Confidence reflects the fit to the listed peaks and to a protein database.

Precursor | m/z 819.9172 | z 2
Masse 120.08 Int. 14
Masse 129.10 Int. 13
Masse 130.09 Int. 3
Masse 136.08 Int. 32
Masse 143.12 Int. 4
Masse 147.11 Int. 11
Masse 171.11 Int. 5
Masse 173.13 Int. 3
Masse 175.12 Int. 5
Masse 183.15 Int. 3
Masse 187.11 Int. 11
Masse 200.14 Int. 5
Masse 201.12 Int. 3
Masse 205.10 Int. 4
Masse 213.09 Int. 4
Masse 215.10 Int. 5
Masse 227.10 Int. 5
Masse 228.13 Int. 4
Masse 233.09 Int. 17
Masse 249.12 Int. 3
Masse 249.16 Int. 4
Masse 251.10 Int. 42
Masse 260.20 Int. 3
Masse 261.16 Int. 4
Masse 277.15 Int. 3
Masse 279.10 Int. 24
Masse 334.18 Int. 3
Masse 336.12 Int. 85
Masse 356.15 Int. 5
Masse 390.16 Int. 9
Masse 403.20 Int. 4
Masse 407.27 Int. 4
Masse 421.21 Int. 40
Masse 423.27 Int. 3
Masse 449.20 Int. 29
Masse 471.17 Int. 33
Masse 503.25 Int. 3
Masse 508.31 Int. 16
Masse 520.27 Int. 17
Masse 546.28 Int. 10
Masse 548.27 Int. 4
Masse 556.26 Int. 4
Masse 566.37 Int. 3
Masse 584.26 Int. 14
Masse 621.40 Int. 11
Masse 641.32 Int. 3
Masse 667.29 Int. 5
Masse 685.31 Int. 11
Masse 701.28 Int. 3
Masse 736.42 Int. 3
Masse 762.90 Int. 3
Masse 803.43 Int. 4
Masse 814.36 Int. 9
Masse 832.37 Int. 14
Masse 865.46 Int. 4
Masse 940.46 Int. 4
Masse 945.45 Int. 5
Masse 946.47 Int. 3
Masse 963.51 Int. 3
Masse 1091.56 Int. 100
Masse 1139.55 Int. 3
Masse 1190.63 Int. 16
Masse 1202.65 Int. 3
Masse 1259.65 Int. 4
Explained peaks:
y1 147.11
y2 260.20
y3 407.27
y4 508.31
y5 621.40
y6 736.42
y7 865.46
y9 1091.56
y9++ 546.28
y10 1190.63
b2 279.10
b3 336.12
b4 449.20
b5 548.27
y1-H2O 129.10
y1-NH3 130.09
a2 251.10
a4 421.21
a5 520.27
int GL-CO 143.12
int GL 171.11
int PE 227.10
int TF 249.12
int FI 261.16
int YGL 334.18
int PEE 356.15
int PEED 471.17
int PEEDI 584.26
int PEEDIT 685.31
immonium F 120.08
immonium Y 136.08
Peptide call: N(+0.98)YGLVPEEDITFIK - 99%
Theoretical neutral mass: 1637.8189 Da | Precursor mass error: +0.6 ppm | Bond coverage: 11 of 13 | Measured neutral mass: 1637.820 Da | Stretches of unproven order: N1-Y2, P6-E7

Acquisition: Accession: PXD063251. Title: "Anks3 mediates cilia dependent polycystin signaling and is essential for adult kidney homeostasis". Sample organism: Mus musculus. The study asks how Anks3 mediates cilia-dependent polycystin signaling in the kidney. Anks3 was immunoprecipitated from primary kidney cell cultures of an inducible Pkd1 conditional mouse line, with (Pkd1 knockout) or without (wild type) in vitro doxycycline induction, three mice each. The Anks3 interactors and phosphorylation changes were compared by label-free proteomics. Recorded for this sample: strain: Pkd1 flox/flox; Pax8rtTA; TetOCre; material: primary kidney cell culture; extract: anti-Anks3 immunoprecipitate, 75 kDa gel band. The digesting enzyme was trypsin. For these measurements the instrument was Q Exactive Plus.